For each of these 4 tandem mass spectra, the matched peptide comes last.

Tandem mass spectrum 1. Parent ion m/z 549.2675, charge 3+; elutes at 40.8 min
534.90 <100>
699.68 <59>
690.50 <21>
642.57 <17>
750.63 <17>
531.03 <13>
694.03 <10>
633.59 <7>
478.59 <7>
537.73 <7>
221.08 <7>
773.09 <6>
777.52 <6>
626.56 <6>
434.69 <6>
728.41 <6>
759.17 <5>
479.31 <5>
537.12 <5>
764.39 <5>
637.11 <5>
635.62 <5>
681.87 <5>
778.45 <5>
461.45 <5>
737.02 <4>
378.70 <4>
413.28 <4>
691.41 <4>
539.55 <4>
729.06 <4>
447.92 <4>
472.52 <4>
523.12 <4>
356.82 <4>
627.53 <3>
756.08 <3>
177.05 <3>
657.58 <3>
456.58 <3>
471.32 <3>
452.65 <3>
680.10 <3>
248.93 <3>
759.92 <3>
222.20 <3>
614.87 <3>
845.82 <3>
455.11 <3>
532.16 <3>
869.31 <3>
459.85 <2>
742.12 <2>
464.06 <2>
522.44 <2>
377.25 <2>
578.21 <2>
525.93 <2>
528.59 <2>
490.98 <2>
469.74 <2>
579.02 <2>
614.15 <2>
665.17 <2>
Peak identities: 690.50 y6, 777.52 y7, 642.57 y11++, 699.68 y12++, 869.31 b7, 694.03 b12++, 750.63 b13++, 221.08 a2, 691.41 y6 isotope
Peptide: TFNPEEISSMVLLK + a calcium ion in place of two protons (+37.947 Da) (site open)
Match probability: 90%
Source protein: Heat shock 70 kDa protein 4 (P11145)
Observed mass: 1644.781 Da

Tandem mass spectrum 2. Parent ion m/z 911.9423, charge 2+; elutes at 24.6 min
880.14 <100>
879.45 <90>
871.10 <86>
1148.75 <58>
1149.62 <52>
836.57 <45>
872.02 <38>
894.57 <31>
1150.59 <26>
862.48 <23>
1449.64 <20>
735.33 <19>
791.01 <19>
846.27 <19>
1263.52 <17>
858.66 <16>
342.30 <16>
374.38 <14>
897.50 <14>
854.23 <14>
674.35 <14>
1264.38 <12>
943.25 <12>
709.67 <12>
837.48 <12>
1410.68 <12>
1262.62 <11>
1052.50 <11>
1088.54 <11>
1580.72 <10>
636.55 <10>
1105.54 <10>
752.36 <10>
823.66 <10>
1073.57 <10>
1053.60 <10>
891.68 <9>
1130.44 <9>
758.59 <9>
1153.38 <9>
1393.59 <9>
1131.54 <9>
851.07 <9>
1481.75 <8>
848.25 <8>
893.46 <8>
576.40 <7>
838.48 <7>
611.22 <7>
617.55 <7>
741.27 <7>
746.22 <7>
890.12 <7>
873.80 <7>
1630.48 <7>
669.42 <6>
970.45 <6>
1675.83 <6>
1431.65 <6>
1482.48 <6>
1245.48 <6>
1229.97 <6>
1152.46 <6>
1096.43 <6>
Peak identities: 374.38 y3, 636.55 y5, 735.33 y6, 836.57 y7, 1052.50 y9, 1149.62 y10, 1263.52 y11, 1410.68 y12, 1481.75 y13, 741.27 y13++, 1580.72 y14, 791.01 y14++, 342.30 b3, 674.35 b6, 1088.54 b10, 1449.64 b13, 1245.48 y11-H2O, 1393.59 y12-NH3, 970.45 b9-NH3, 1431.65 b13-H2O, 837.48 y7 isotope, 1053.60 y9 isotope, 1150.59 y10 isotope, 1264.38 y11 isotope
Peptide: NQVAM(+15.99)NPTN(+0.98)TVFDAKR
Match probability: 95%
Mods: oxidation on M5 and deamidation on N9
Precursor mass error: +1.2 ppm
Cleavages seen: 10 of 15
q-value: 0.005
Source protein: Heat shock 70 kDa protein 4 (P11145)
Observed mass: 1821.870 Da

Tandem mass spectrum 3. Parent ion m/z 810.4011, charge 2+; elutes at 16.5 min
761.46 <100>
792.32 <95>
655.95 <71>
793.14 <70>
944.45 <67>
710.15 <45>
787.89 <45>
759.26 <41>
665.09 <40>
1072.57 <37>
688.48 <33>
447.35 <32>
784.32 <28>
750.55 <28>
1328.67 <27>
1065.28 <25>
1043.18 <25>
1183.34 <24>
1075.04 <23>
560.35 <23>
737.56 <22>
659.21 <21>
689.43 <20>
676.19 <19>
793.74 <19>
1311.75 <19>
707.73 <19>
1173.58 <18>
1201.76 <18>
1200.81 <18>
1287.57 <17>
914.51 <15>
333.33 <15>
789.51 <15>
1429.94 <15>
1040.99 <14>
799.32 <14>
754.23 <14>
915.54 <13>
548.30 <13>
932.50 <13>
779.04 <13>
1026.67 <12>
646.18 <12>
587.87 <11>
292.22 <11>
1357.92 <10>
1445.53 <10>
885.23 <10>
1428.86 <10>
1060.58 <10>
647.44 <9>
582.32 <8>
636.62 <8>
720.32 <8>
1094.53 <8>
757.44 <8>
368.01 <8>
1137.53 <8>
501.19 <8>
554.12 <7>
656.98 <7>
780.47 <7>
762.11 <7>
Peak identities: 333.33 y3, 447.35 y4, 560.35 y5, 688.48 y6, 944.45 y8, 1072.57 y9, 1200.81 y10, 1328.67 y11, 665.09 y11++, 292.22 b2, 548.30 b4, 676.19 b5, 932.50 b7, 1060.58 b8, 1173.58 b9, 1287.57 b10, 1445.53 b12, 1311.75 y11-NH3, 655.95 y11-H2O++, 659.21 b5-NH3, 914.51 b7-H2O
Peptide: YQQQQQQQLNSAR
Match probability: 99%
Mods: none
Precursor mass error: +4.0 ppm
Cleavages seen: 9 of 12
Source protein: Uncharacterized protein (Tb11.01.4370, Q382S8)
Observed mass: 1618.788 Da

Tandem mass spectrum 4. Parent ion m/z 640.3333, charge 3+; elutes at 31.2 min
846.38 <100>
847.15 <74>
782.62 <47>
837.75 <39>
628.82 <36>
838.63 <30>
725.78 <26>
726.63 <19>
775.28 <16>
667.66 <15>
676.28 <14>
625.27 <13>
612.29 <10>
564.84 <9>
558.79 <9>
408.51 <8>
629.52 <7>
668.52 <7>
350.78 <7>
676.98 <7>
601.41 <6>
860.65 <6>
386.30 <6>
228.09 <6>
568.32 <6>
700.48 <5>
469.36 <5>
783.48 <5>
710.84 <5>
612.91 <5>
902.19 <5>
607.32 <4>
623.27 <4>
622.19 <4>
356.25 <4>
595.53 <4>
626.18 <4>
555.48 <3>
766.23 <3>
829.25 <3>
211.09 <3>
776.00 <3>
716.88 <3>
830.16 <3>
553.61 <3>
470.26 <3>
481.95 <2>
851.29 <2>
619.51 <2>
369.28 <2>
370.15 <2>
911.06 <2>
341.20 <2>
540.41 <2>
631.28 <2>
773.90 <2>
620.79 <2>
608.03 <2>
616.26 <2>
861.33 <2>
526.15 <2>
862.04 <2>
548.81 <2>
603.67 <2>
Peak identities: 386.30 y3, 700.48 y6, 481.95 y8++, 555.48 y9++, 612.29 y10++, 676.28 y11++, 725.78 y12++, 782.62 y13++, 846.38 y14++, 564.84 y14+++, 228.09 b2, 356.25 b3, 469.36 b4, 568.32 b5, 625.27 y5-H2O, 558.79 y14-H2O+++, 211.09 b2-NH3, 667.66 y11-H2O++ or y11-NH3++, 626.18 y5-H2O isotope
Peptide: VQQLVQNFFN(+0.98)GKEPNR
Match probability: 95%
Mods: deamidation on N10
Precursor mass error: +4.4 ppm
Cleavages seen: 9 of 15
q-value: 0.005
Source protein: Heat shock 70 kDa protein, putative (Tb07.29K4.620, Q57VR7)
Observed mass: 1917.978 Da

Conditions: This sample is of Trypanosoma brucei origin. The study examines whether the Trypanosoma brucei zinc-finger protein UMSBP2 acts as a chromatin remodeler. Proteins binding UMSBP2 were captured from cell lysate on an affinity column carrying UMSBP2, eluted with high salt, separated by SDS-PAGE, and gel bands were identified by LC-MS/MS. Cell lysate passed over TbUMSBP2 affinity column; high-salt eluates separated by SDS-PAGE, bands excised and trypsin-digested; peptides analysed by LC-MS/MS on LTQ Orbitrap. The proteins had been digested by trypsin. Peptides were fragmented with CID and the spectra were recorded on LTQ Orbitrap. Low-resolution MS/MS; allow 0.5 m/z on fragment masses.